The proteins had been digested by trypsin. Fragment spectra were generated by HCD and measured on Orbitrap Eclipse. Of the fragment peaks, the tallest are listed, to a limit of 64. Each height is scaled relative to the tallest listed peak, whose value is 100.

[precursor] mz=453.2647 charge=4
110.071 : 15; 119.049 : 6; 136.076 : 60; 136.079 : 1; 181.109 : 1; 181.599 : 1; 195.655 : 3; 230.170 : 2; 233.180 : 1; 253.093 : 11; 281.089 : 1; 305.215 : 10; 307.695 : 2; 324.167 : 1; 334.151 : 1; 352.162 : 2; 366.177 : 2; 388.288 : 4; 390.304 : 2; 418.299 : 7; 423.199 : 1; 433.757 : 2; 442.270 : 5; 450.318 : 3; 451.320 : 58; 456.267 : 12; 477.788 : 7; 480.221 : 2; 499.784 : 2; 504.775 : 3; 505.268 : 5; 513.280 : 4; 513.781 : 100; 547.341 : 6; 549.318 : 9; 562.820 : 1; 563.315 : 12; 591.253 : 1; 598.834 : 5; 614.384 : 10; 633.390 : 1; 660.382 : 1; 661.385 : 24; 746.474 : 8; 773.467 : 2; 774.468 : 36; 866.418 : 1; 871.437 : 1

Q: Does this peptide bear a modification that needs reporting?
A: Yes. To be listed: a TMTpro tag on the N-terminus and a TMTpro tag on K10.

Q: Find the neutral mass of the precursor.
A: M = (m/z − 1.00728) × 4 = 1809.030 Da.

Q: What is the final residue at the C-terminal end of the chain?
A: Residue: lysine (K).

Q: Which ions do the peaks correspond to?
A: 513.78 [b6++], 136.08 [imm. Y], 451.32 [y1], 774.47 [b4], 661.39 [b3], 110.07 [imm. H], 456.27 [b5++], 563.32 [b7++], 253.09 [internal HD], 305.22 [whole tag], 614.38 [y2], 746.47 [a4], 418.30 [b1], 547.34 [b2], 598.83 [b8++], 505.27 [b6-NH3++], 504.78 [b6-H2O++], 366.18 [internal LHD], 390.30 [a1], 307.70 [y2++], 480.22 [internal NLHD], 352.16 [internal HDV], 633.39 [a3], 423.20 [internal HDVA]

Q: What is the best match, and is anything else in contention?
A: (tmtpro)-IENLHDVAYK(tmtpro), probability 0.99